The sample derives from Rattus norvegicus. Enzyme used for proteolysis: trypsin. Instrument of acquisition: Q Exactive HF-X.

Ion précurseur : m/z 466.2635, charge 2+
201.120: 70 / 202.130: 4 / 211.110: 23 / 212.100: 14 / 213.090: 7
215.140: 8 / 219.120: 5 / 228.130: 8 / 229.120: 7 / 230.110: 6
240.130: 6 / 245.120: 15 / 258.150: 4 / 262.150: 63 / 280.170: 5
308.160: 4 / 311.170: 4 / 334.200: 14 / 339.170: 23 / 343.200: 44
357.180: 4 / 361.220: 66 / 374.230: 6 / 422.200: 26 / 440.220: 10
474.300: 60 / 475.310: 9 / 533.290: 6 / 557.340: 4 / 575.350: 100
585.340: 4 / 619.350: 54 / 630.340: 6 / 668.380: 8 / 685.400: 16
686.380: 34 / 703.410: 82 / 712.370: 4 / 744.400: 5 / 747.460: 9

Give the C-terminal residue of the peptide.
Residue: arginine (R).

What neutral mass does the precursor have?
930.512 Da. Working: subtract the proton mass 1.00728 from the m/z, then multiply by 2.

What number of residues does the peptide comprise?
A total of 8 residues.

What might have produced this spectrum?
EVQTLVSR
Estimated probability: 0.99

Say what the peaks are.
201.12 a2; 211.11 b2-H2O; 215.14 internal TL; 229.12 b2; 245.12 y2-NH3; 262.15 y2; 339.17 b3-H2O; 343.20 y6-H2O++; 357.18 b3; 361.22 y3; 440.22 b4-H2O; 474.30 y4; 557.34 y5-H2O; 575.35 y5; 685.40 y6-H2O; 686.38 y6-NH3; 703.41 y6

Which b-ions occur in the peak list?
b2 and b3.

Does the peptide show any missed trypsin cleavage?
None.